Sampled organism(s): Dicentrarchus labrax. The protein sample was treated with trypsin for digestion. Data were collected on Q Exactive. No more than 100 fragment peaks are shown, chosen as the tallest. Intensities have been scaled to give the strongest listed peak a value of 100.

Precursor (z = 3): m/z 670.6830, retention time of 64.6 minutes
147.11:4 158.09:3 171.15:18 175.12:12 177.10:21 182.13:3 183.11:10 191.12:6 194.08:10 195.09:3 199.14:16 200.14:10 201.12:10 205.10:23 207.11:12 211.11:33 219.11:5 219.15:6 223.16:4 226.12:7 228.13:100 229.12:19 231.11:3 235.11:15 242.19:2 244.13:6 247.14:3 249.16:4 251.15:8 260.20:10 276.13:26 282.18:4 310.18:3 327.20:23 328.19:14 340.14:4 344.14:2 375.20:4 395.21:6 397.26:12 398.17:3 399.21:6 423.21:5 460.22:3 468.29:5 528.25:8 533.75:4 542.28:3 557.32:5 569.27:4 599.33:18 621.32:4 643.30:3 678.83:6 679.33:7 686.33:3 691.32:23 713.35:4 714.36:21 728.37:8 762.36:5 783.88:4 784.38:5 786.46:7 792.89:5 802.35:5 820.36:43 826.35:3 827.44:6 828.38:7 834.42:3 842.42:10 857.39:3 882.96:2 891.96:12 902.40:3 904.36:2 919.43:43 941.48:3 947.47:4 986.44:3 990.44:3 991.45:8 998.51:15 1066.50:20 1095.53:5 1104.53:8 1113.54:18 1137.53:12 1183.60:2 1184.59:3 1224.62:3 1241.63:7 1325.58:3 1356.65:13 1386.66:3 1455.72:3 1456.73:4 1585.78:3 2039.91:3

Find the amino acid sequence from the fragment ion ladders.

Precursor m/z = 670.6830, charge = 3+, neutral mass = 2009.027 Da.

y-ion series, C-terminus onward, starting at 19.018 (water plus a proton):
y1 147.11: +128.09 = K
y2 260.20: +113.09 = L/I
y3 397.26: +137.06 = H
y4 468.29: +71.03 = A
y5 599.33: +131.04 = M
y6 714.36: +115.03 = D
y7 827.44: +113.08 = L/I
y8 941.48: +114.04 = N
y9 998.51: +57.03 = G
y10 1113.54: +115.03 = D
y11 1241.63: +128.09 = K
y12 1356.65: +115.02 = D
y13 1455.72: +99.07 = V
Last y -> MH+ (whole peptide): 554.31 = an open gap

Series: b; read from: N-terminus; start: a proton (1.007):
b2 228.13: +227.12 = a mass that would fit A + R, or L/I + N, or Q + V
b3 327.20: +99.07 = V
b 1183.60: +856.40 = an open gap

The complement of y 1455.72 lies 228.12 from b 327.20: a mass that would fit D + L/I, or E + V

That gives [227.12]V[228.12]VDKDGNLDMAHLK; these steps do not settle the rest. L is written for L/I.

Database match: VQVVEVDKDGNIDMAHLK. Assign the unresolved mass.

The gap of 227.12 is VQ, calculated 227.127.
The gap of 228.12 is VE, calculated 228.111.
Whole peptide: calculated 2009.025 Da, measured 2009.027.

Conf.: 99%
Peaks accounted for:
147.11: y1
260.20: y2
397.26: y3
468.29: y4
599.33: y5
714.36: y6
827.44: y7
941.48: y8
998.51: y9
1113.54: y10
1241.63: y11
621.32: y11++
1356.65: y12
678.83: y12++
1455.72: y13
728.37: y13++
792.89: y14++
842.42: y15++
891.96: y16++
228.13: b2
327.20: b3
1183.60: b11
242.19: y2-H2O
1095.53: y10-H2O
783.88: y14-H2O++
784.38: y14-NH3++
947.47: y17-NH3++
211.11: b2-NH3
310.18: b3-NH3
200.14: a2
328.19: VVE internal
340.14: MAH internal
344.14: EVD internal
679.33: y12++ M+1
1456.73: y13 M+1